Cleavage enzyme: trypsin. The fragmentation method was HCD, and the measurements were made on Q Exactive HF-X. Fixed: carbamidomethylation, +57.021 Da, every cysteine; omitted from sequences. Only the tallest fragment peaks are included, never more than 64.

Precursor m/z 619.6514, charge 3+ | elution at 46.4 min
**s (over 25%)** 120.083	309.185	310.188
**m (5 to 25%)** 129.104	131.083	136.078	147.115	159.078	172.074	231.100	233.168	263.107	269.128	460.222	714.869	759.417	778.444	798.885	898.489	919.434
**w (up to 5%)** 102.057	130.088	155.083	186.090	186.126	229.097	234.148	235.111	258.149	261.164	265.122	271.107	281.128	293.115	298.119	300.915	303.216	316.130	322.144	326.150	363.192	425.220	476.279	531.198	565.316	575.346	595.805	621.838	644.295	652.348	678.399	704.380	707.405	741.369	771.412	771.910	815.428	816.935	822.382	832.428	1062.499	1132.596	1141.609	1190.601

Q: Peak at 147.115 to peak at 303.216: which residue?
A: The match is arginine (R): gap 156.101, residue mass 156.101.

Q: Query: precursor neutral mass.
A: M = (m/z − 1.00728) × 3 = 1855.932 Da.

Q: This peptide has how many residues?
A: 18 residues in total.

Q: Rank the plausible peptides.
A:
  NGGSIGETGSVGYLFDRK: almost certain

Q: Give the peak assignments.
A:
Imm-E	102.057
Imm-F	120.083
y1-H2O	129.104
y1-NH3	130.088
Imm-Y	136.078
y1	147.115
b2	172.074
b3	229.097
int. GSI	258.149
b4-H2O	298.119
y2	303.216
b4	316.130
y4	565.316
y11++	621.838
y5	678.399
y13++	714.869
y14++	771.412
y14++ iso1	771.910
y7	898.489
y10	1141.609

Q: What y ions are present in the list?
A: y1, y2, y4, y5, y7, y10, y11, y13 and y14.

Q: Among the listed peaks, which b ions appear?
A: b2, b3 and b4.

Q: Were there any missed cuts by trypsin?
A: 1 in total, after R17.

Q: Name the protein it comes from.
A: Probable transcriptional regulatory protein CKN69_12720 (CKN69_12720, A0A5F0MD44, Carnobacterium divergens), residues 120 to 137.